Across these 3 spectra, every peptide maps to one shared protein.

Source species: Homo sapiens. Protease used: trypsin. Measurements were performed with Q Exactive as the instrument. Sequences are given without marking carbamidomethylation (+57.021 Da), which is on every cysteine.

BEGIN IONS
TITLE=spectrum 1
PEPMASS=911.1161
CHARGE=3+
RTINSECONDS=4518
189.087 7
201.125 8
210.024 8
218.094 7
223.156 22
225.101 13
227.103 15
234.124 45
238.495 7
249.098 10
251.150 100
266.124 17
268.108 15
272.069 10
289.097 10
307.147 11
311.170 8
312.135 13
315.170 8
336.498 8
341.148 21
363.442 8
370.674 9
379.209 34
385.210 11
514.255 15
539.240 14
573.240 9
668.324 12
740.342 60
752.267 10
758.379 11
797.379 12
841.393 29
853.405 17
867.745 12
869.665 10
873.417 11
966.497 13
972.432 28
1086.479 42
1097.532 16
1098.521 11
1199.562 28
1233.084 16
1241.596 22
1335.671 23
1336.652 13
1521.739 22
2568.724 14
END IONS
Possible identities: {"IHQCISINMLADK[Label:13C(6)15N(2)]LNMTPEEAER[Label:13C(6)15N(4)]": "confident, 99%"}
What each peak is: 201.125 is internal-IS; 223.156 is a2+; 227.103 is internal-PE; 251.150 is b2+; 266.124 is internal-HQ; 289.097 is internal-QC; 370.674 is y6++; 379.209 is b3+; 385.210 is y3+; 514.255 is y4+; 539.240 is b4+; 740.342 is y6+; 758.379 is b13-NH3++; 841.393 is y7+; 873.417 is y22+++; 966.497 is b8+; 972.432 is y8+; 1086.479 is y9+; 1097.532 is b9+; 1199.562 is y10+; 1335.671 is y11+; 1521.739 is y13+

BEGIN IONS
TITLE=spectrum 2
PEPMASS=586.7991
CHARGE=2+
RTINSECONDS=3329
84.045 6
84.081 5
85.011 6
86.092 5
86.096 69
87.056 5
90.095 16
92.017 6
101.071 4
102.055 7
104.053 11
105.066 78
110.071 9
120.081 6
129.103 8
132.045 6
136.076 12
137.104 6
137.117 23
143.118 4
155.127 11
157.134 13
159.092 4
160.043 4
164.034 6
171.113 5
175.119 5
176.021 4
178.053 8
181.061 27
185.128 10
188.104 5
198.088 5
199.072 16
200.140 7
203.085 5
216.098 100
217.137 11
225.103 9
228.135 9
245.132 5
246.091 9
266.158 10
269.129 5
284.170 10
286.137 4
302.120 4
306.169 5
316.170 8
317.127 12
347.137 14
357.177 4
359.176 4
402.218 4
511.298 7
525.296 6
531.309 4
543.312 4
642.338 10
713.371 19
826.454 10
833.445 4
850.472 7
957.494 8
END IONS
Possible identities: {"SQMLAMNIEK[Label:13C(6)15N(2)]": "confident, 99%"}
What each peak is: 84.045 is imm E-H2O; 86.096 is imm L/I; 87.056 is imm N; 101.071 is imm Q; 102.055 is imm E; 104.053 is imm M; 137.117 is y1-H2O+; 155.127 is y1+; 157.134 is internal-LA-CO; 185.128 is internal-LA; 188.104 is a2+; 198.088 is b2-H2O+; 199.072 is b2-NH3+; 200.140 is internal-NI-CO; 203.085 is internal-AM; 216.098 is b2+; 217.137 is internal-ML-CO; 228.135 is internal-NI; 245.132 is internal-ML; 246.091 is internal-MN; 266.158 is y2-H2O+; 284.170 is y2+; 316.170 is internal-MLA; 317.127 is internal-AMN; 347.137 is b3+; 357.177 is internal-NIE; 359.176 is internal-MNI; 511.298 is y4+; 642.338 is y5+; 713.371 is y6+; 826.454 is y7+; 957.494 is y8+

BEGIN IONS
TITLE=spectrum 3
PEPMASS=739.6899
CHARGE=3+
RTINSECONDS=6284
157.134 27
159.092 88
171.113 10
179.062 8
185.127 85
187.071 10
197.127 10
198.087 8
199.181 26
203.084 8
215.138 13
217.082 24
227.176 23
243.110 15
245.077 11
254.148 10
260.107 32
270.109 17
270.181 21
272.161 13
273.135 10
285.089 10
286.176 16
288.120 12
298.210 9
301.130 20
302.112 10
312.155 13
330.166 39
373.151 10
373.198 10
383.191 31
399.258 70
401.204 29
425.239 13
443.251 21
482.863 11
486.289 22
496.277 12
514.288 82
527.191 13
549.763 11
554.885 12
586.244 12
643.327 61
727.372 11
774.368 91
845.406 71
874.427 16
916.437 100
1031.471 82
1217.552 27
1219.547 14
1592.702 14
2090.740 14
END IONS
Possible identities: {"LASEILMQNWDAAMEDLTR[Label:13C(6)15N(4)]": "confident, 99%"}
What each peak is: 157.134 is a2+; 159.092 is imm W; 185.127 is b2+; 187.071 is internal-DA; 197.127 is internal-LT-H2O; 199.181 is internal-IL-CO; 203.084 is internal-AM; 215.138 is internal-LT; 217.082 is internal-SE; 227.176 is internal-IL; 243.110 is internal-QN; 245.077 is internal-ED; 254.148 is b3-H2O+; 260.107 is internal-MQ; 270.109 is internal-ASE-H2O; 272.161 is b3+; 273.135 is internal-NW-CO; 286.176 is y2+; 288.120 is internal-ASE; 301.130 is internal-NW; 302.112 is internal-WD; 312.155 is internal-SEI-H2O; 330.166 is internal-SEI; 373.151 is internal-WDA; 383.191 is b4-H2O+; 399.258 is y3+; 401.204 is b4+; 443.251 is internal-SEIL; 486.289 is a5+; 496.277 is b5-H2O+; 514.288 is b5+; 643.327 is y5+; 774.368 is y6+; 845.406 is y7+; 916.437 is y8+; 1031.471 is y9+; 1217.552 is y10+

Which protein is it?
Eukaryotic translation initiation factor 3 subunit E (EIF3E, P60228).

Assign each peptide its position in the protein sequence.
LASEILMQNWDAAMEDLTR (173-191), IHQCISINMLADKLNMTPEEAER (347-369), SQMLAMNIEK (415-424).

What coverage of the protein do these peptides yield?
Out of 445 residues, 52; that is 12%.